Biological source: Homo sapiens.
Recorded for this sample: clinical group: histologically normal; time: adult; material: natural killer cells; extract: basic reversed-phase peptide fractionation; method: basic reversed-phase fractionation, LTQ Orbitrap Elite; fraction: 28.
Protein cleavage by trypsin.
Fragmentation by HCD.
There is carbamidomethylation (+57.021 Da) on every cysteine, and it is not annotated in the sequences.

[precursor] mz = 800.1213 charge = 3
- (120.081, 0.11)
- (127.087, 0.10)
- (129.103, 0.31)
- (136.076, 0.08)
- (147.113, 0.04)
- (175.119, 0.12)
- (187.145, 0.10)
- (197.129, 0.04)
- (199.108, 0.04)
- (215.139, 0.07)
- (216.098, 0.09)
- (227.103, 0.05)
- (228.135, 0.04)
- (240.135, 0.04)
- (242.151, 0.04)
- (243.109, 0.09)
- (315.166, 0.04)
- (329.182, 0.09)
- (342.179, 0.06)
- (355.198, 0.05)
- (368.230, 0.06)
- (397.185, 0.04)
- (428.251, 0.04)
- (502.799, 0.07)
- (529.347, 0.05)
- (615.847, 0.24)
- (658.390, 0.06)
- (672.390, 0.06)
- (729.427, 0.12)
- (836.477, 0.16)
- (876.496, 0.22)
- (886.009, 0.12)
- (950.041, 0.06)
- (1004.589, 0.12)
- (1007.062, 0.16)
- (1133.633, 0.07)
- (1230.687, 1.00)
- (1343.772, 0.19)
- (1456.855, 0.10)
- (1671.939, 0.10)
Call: [Carbamyl]-ITKNQVSQLLPEKFAEQLIR [90%]; else ITK[Carbamyl]NQVSQLLPEKFAEQLIR [5%]
The site of the modification is ambiguous.
Mods: carbamylation on the N-terminus
Matched intensity: 89%
Protein: Deoxynucleoside triphosphate triphosphohydrolase SAMHD1 (SAMHD1, Q9Y3Z3)
Protein positions: 532-551
Annotated peaks (top candidate): 1230.687 (y10) | 129.103 (a1) | 615.847 (y10 2+) | 876.496 (y7) | 1343.772 (y11) | 836.477 (y14 2+) | 1007.062 (y17 2+) | 175.119 (y1) | 1004.589 (y8) | 886.009 (y15 2+) | 729.427 (y6) | 120.081 (immonium F) | 1456.855 (y12) | 1671.939 (y14) | 329.182 (internal SQL) | 243.109 (internal NQ) | 216.098 (internal SQ) | 502.799 (y8 2+) | 1133.633 (y9) | 672.390 (y11 2+) | 950.041 (y16 2+) | 368.230 (b3-H2O) | 658.390 (y5) | 342.179 (internal NQV) | 227.103 (internal PE) | 355.198 (internal PEK) | 529.347 (y4) | 228.135 (internal QV) | 242.151 (internal QL) | 428.251 (internal VSQL) | 315.166 (internal QVS) | 199.108 (internal PE-CO) | 240.135 (b2-H2O)